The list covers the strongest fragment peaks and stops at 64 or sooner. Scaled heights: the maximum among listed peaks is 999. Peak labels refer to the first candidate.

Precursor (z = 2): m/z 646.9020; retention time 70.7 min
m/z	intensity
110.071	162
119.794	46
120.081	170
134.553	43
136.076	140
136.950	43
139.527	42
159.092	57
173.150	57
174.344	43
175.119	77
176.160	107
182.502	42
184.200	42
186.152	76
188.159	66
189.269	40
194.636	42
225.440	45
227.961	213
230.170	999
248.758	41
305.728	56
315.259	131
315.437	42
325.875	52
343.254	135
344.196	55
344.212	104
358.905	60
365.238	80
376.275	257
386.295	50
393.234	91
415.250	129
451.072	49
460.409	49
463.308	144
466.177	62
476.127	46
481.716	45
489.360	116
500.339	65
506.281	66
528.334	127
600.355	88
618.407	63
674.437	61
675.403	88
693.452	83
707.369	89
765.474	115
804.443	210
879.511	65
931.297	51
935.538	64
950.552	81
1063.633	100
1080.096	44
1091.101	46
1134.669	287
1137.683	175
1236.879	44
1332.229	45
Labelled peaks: 230.170 tag ion | 376.275 y1 | 804.443 b5 | 120.081 imm. F | 415.250 b2 | 528.334 b3 | 489.360 y2 | 765.474 y4 | 344.212 b1 | 675.403 b4 | 500.339 a3 | 618.407 y3
Sequence: [TMT6plex]-NAIFELK[TMT6plex]
Estimated confidence: 0.98
Formula: C55[13C]8H103N11[15N]2O15
Theoretical neutral mass: 1291.7906 Da
Precursor mass error: -0.9 ppm
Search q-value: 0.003
From protein: WD repeat-containing protein 55 homolog (CG14722, Q8T088)
Taxon: Drosophila melanogaster
Neutral mass: 1291.789 Da

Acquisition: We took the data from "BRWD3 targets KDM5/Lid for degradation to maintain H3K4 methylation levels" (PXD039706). The biological source of the sample is Drosophila melanogaster. Experimental condition: material: embryos; time: 18-24 h after egg laying; extract: anti-HA immunoprecipitation; mixed conditions: BRWD3-HA IP and Oregon-R control IP, 3 replicates each. Cleaved with trypsin. Peptides were fragmented with HCD and the spectra were recorded on Orbitrap Fusion.